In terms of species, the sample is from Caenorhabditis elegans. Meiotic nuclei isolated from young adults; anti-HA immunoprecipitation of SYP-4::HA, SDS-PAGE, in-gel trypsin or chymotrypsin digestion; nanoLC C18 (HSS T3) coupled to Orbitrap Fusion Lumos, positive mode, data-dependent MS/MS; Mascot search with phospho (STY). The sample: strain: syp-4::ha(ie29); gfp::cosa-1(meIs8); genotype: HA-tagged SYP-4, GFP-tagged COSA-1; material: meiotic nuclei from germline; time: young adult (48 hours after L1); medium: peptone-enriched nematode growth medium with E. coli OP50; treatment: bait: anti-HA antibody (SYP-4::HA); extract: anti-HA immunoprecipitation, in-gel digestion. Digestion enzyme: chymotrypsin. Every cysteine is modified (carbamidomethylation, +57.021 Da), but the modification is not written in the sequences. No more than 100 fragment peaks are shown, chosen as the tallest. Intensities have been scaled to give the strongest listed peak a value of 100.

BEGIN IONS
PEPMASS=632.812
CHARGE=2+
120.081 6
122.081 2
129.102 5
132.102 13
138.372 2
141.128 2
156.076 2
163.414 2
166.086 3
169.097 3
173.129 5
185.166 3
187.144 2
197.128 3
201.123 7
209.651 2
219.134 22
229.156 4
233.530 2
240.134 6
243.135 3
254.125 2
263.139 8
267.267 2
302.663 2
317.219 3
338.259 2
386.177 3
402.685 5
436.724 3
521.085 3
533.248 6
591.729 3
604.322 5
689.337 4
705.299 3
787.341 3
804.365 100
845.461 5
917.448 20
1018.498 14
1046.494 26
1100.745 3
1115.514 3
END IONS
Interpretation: NRDFVGDIESL 99%
Matched intensity: 72%
Backbone bonds with an ion: 7 of 10
Fragment ions: 120.08 = imm(F); 132.10 = y1; 201.12 = y2-H2O; 219.13 = y2; 243.14 = IE internal; 254.13 = b2-NH3; 386.18 = b3; 402.69 = b7^2+; 533.25 = b4; 689.34 = b6; 787.34 = b7-NH3; 804.37 = b7; 917.45 = b8; 1018.50 = a9; 1046.49 = b9; 1115.51 = b10-H2O